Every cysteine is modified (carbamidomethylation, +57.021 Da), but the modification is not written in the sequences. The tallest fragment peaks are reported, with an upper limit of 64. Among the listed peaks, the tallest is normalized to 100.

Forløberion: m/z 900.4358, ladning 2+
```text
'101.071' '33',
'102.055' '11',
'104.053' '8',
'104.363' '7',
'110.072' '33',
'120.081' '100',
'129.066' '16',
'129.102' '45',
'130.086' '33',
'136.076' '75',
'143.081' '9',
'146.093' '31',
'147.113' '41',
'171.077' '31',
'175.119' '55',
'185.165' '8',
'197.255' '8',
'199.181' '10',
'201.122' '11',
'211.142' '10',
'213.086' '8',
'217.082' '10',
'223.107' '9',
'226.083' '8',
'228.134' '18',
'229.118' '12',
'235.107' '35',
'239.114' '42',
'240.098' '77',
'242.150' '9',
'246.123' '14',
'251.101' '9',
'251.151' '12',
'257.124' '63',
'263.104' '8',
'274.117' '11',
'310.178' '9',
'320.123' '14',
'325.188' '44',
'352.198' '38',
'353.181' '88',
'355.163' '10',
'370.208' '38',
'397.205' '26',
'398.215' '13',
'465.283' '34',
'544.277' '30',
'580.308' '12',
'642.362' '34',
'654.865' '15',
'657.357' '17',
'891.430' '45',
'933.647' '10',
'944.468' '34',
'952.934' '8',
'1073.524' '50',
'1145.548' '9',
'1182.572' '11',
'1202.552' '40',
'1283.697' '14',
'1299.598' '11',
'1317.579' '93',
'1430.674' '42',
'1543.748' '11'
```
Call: QQIIN(+0.98)EEGTELFSYK, probability 0.99
Formula: C80H122N18O29 | Calculated monoisotopic mass: 1798.8625 Da | Intensity explained: 70% | Bond coverage: 11 of 14 | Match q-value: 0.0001 | Source protein: Protein NDNF (NDNF, Q8TB73) | Residues: 115-129 | Taxon: Homo sapiens | Measured neutral mass: 1798.857 Da | Stretches of unproven order: G8-E10
Peaks accounted for:
```text
'101.071' '33' <a1>,
'102.055' '11' <immonium E>,
'104.053' '8' <none>,
'104.363' '7' <none>,
'110.072' '33' <none>,
'120.081' '100' <immonium F>,
'129.066' '16' <none>,
'129.102' '45' <y1-18>,
'130.086' '33' <y1-17>,
'136.076' '75' <immonium Y>,
'143.081' '9' <none>,
'146.093' '31' <none>,
'147.113' '41' <y1>,
'171.077' '31' <none>,
'175.119' '55' <none>,
'185.165' '8' <none>,
'197.255' '8' <none>,
'199.181' '10' <none>,
'201.122' '11' <int(IN(+0.98)-28)>,
'211.142' '10' <none>,
'213.086' '8' <none>,
'217.082' '10' <none>,
'223.107' '9' <int(SY-28)>,
'226.083' '8' <none>,
'228.134' '18' <none>,
'229.118' '12' <int(IN(+0.98))>,
'235.107' '35' <int(FS)>,
'239.114' '42' <b2-18>,
'240.098' '77' <b2-17>,
'242.150' '9' <int(QI)>,
'246.123' '14' <none>,
'251.101' '9' <int(SY)>,
'251.151' '12' <none>,
'257.124' '63' <b2>,
'263.104' '8' <none>,
'274.117' '11' <none>,
'310.178' '9' <y2>,
'320.123' '14' <none>,
'325.188' '44' <none>,
'352.198' '38' <b3-18>,
'353.181' '88' <b3-17>,
'355.163' '10' <none>,
'370.208' '38' <b3>,
'397.205' '26' <y3>,
'398.215' '13' <none>,
'465.283' '34' <b4-18>,
'544.277' '30' <y4>,
'580.308' '12' <b5-18>,
'642.362' '34' <none>,
'654.865' '15' <none>,
'657.357' '17' <y5>,
'891.430' '45' <prec-18(2+)>,
'933.647' '10' <none>,
'944.468' '34' <y8>,
'952.934' '8' <none>,
'1073.524' '50' <y9>,
'1145.548' '9' <none>,
'1182.572' '11' <none>,
'1202.552' '40' <y10>,
'1283.697' '14' <none>,
'1299.598' '11' <none>,
'1317.579' '93' <y11>,
'1430.674' '42' <y12>,
'1543.748' '11' <y13>
```

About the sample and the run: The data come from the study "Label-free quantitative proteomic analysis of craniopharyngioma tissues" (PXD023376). Sample organism: Homo sapiens. Frozen tumor tissue digested with trypsin; label-free nanoLC-MS/MS on Ultimate 3000 RSLC with EASY-Spray C18 50 cm column coupled to Q Exactive Plus, data-dependent top-15 HCD acquisition. Sample conditions: material: tumor tissue; clinical group: adamantinomatous craniopharyngioma. Digestion of the proteins employed trypsin. Data were collected with HCD fragmentation on Q Exactive Plus.